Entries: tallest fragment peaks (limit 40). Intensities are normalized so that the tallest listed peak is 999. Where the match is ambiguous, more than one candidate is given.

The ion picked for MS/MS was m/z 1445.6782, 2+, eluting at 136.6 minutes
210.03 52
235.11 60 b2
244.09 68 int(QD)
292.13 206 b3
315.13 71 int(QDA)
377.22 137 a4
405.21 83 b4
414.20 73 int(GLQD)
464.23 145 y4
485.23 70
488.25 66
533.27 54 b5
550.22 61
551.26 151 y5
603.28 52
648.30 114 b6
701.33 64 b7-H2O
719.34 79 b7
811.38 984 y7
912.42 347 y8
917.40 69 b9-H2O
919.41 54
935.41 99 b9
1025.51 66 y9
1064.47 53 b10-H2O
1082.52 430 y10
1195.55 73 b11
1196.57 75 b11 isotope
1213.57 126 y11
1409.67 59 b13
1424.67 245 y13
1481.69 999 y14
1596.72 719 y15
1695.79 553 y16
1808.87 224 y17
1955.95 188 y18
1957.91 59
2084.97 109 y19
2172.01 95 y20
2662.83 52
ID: YAGLQDASEFIVDGPNMGLTPYSGMTR (confidence 0.99)
Mods: none
Chemical formula: C126H192N32O42S2
Calculated mass: 2889.3313 Da
Matched intensity: 94%
Bond coverage: 20 of 26
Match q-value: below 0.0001
Observed mass: 2889.342 Da
Order taken from the database: Y1-A2, P15-N16, P21-Y22, G24-R27

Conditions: Species in the dataset: Leishmania tarentolae and Trypanosoma cruzi cruzi. Cryo-EM study of mitoribosomes purified from the kinetoplastid parasites Leishmania tarentolae and Trypanosoma cruzi. Proteomics of the purified mitoribosome samples identifies their protein composition. The two species are analysed separately, without a treatment comparison. The enzyme used for digestion was trypsin. Which instrument and fragmentation? Q Exactive and HCD.